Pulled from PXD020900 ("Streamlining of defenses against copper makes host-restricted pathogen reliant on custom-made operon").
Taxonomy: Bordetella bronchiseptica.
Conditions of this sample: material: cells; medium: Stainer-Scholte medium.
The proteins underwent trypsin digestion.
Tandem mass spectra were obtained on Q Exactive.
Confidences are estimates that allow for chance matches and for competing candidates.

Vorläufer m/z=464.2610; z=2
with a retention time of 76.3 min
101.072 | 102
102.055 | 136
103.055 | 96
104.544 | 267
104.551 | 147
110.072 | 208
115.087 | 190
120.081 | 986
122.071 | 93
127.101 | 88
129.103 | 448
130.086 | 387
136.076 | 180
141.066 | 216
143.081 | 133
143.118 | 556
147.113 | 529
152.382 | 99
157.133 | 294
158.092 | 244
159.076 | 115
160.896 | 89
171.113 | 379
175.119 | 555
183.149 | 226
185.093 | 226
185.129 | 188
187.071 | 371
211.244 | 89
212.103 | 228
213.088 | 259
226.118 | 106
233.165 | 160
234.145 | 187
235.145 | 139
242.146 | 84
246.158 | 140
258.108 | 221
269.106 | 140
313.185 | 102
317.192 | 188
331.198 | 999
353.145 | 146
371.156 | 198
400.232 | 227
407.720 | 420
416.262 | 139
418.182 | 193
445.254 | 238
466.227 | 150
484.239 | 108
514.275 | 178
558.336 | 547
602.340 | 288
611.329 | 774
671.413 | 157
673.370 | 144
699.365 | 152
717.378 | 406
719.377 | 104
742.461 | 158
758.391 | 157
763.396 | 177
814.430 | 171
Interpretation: LPDGTIPSK
Chance of being right: 99%
Chemical formula: C41H70N10O14; Calculated mass: 926.5073 Da; Mass error: +0.2 ppm; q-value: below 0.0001; Protein match: Periplasmic nitrate reductase (napA, Q7WIQ1); Measured neutral mass: 926.507 Da
Fragment annotation:
y1-H2O+ 129.103
y1-NH3+ 130.086
y1+ 147.113
a2+ 183.149
y2+ 234.145
y3-H2O+ 313.185
y3+ 331.198
int(PDGT) 371.156
y8++ 407.720
b5-H2O+ 466.227
b5+ 484.239
y7-H2O+ 699.365
y7+ 717.378
b8-H2O+ 763.396
y8+ 814.430